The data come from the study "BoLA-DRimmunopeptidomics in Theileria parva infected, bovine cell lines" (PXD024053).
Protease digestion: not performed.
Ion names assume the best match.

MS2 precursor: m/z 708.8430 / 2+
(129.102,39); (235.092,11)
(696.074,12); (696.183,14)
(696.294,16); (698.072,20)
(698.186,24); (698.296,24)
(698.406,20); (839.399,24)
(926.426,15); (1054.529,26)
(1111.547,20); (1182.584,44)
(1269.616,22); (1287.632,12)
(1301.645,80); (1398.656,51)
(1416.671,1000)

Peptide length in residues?
The peptide has 13 residues.

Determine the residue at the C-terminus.
Glutamate, i.e. E.

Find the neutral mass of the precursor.
That works out to 1415.671 Da: (m/z − 1.00728) × 2.

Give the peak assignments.
235.092	y2
839.399	b7
926.426	b8
1054.529	b9
1111.547	b10
1182.584	b11
1269.616	b12
1301.645	y12
1416.671	precursor

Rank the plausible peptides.
DGSYRIFSKGASE (confidence 0.99)

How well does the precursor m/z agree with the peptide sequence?
Calculation gives m/z 708.8413, hence an error of +2.4 ppm.